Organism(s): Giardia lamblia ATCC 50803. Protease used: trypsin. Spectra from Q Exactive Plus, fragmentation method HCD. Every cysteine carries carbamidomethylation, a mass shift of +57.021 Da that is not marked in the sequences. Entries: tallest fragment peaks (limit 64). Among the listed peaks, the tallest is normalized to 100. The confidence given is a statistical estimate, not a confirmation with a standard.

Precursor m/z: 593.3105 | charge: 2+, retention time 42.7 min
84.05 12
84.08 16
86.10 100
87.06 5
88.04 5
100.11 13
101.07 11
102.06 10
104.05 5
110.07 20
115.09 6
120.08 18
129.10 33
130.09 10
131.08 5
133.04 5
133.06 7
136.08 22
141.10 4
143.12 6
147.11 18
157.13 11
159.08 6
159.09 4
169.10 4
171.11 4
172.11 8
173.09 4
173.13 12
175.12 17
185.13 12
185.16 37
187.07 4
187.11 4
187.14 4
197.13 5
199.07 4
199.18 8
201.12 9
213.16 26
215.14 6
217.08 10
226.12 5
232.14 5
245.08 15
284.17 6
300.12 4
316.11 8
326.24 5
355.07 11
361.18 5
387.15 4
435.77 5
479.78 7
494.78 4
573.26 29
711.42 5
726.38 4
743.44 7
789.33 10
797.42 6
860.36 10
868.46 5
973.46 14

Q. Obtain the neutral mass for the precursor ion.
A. 1184.606 Da, obtained as 2 × (m/z − 1.00728).

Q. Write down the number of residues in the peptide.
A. The peptide has 11 residues.

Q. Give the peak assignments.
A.
175.12: y1 +R
361.18: y3 +AD
573.26: y5 +PD
789.33: y7 +TD
973.46: y9 +LA
213.16: b2 +VI
326.24: b3 +L
185.16: a2
86.10: immonium L/I
88.04: immonium D

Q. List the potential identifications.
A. VILATDPDADR
Probability correct: 99%
Other possibilities: none

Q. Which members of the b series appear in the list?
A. b2 and b3.

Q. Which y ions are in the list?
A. y1, y3, y5, y7 and y9.

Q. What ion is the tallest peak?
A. The m/z 86.10 peak is immonium L/I, meaning the immonium ion of leucine or isoleucine.

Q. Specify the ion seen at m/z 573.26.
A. m/z 573.26 is labelled y5, which refers to the last 5 residues (PDADR), charge 1+.